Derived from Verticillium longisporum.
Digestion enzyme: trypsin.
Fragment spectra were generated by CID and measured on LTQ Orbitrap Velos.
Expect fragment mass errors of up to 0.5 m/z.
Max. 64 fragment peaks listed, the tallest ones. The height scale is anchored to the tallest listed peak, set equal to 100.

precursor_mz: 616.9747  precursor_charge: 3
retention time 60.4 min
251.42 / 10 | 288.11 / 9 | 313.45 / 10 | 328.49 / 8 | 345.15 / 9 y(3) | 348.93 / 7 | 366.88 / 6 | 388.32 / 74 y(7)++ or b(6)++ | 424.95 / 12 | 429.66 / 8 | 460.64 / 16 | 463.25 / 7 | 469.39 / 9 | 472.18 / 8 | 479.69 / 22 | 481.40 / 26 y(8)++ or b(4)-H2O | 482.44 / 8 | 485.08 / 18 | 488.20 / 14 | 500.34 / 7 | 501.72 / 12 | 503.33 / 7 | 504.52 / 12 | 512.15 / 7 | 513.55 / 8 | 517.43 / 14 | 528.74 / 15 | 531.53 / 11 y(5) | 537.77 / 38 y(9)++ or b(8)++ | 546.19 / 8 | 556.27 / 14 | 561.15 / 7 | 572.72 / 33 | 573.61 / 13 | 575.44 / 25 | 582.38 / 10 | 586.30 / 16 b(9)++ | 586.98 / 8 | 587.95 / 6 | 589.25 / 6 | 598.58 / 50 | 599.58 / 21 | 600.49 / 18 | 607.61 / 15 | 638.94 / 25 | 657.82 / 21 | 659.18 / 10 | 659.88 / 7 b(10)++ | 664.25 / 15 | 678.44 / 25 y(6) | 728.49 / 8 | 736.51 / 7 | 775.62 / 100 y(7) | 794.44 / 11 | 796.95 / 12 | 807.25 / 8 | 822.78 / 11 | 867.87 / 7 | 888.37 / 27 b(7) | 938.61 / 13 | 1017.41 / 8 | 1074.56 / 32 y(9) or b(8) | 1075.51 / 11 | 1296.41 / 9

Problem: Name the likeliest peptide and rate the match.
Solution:
  TMHELYLWPFADAVR (firm)

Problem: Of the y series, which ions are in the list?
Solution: y3, y5, y6 and y7.

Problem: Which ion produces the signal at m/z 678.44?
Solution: m/z 678.44, ion y(6), the last 6 residues (FADAVR), charge 1+.

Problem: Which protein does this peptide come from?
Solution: beta-glucosidase (BN1723_008963, A0A0G4KKF3), residues 218 to 232; number of other genes with the same peptide: 8.

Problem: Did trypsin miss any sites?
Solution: The peptide contains none.